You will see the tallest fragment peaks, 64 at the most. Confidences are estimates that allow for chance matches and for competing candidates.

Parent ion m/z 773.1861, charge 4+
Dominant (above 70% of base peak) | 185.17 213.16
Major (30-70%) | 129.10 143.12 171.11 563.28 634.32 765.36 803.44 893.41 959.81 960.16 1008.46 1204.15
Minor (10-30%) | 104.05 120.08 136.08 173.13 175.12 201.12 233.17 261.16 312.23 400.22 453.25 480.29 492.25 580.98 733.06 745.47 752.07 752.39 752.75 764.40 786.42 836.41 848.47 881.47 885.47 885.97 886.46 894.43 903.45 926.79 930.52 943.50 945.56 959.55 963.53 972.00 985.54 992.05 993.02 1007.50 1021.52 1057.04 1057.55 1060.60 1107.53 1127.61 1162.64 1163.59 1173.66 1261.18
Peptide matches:
* VAGGTLAIPFFNKITEEQIDTVVTEIKR, 90%
Theoretical neutral mass: 3088.6809 Da
Backbone bonds with an ion: 7 of 27
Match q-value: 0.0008
From protein: DegT/DnrJ/EryC1/StrS aminotransferase family (DEACI_2080, A0A8S0W5I1)
Species: Acididesulfobacillus acetoxydans
Residues whose order the peaks leave open: V1-A2, G3-I8, P9-Q18, T21-V22, V23-K27
Matched peaks:
  120.08 imm(F)
  143.12 a2
  171.11 b2
  175.12 y1
  745.47 y6
  885.97 b17-18^2
  886.46 b17-17^2
  945.56 y8
  1060.60 y9
  1173.66 y10
  1204.15 y20^2
Probable co-eluting peptide: IVVAYDKTGKPITTHDLEVDGAMAAWMR, 4+, precursor 772.90. Ions: b2 213.16, b3 312.23, y4 563.28, y5 634.32, y8 893.41

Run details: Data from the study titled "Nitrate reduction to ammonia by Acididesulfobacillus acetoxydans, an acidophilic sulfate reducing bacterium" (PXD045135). The sample analysed here came from Acididesulfobacillus acetoxydans. Sample details: strain: DSM 29876; material: cells; medium: anoxic basal medium with glycerol and yeast extract; time: mid-exponential phase; treatment: nitrate as electron acceptor (20 mM nitrate). Proteolysis: trypsin. Acquisition details: instrument Orbitrap Exploris 480, fragmentation HCD.